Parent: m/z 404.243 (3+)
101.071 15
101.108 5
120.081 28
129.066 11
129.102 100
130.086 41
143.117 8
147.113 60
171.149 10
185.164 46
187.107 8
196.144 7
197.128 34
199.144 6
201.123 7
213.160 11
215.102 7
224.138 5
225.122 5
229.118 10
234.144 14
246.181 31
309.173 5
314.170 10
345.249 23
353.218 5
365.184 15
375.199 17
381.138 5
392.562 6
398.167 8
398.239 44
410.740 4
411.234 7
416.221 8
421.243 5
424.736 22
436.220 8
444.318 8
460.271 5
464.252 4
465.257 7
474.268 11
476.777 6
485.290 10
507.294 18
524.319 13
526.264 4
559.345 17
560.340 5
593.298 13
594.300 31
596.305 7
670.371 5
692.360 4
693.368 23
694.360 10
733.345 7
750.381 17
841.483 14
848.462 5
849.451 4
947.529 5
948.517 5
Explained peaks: y1 147.113, y2 246.181, y3 345.249, y4 444.318, y5 559.345, y8 841.483, y8^2 421.243, y9^2 485.290, b5 524.319, y1-H2O 129.102, y1-NH3 130.086, y6-NH3 670.371, y9-NH3^2 476.777, b2-H2O 224.138, b2-NH3 225.122, b3-NH3 353.218, b5-NH3 507.294, b7-NH3 750.381, b7-H2O^2 375.199, b8-H2O 848.462, b8-NH3 849.451, b8-H2O^2 424.736, b9-H2O 947.529, b9-NH3 948.517, b9-H2O^2 474.268, a1 101.071, p-H2O^3 398.239, int VV-CO 171.149, int DV-CO 187.107, int VV 199.144, int DV 215.102, int DVV 314.170, int PGQD 398.167, int KPGQ 411.234, int PGQDVV 596.305, imm(K) 101.108
Shortlist:
- QIKPGQDVVVK	99%
Elemental formula: C54H95N15O16
Calculated mass: 1209.7081 Da
Cleavages seen: 8 of 10
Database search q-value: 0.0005
Protein: aconitate hydratase (AXG93_1409s1050, A0A176WHX0)
Organism: Marchantia polymorpha
Measured neutral mass: 1209.707 Da

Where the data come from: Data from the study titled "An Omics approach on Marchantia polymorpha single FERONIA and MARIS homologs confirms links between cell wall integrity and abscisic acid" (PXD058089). The sample derives from Marchantia polymorpha. Sample details: run type: fraction series; material: thallus with rhizoids; pooled conditions: Tak-1, Tak-2, Mpfer-1, Mpmri-1; extract: strong cation exchange fractionation; fraction: SCX fraction 5. The peptides come from proteins digested with trypsin. Measured on Q Exactive Plus (HCD).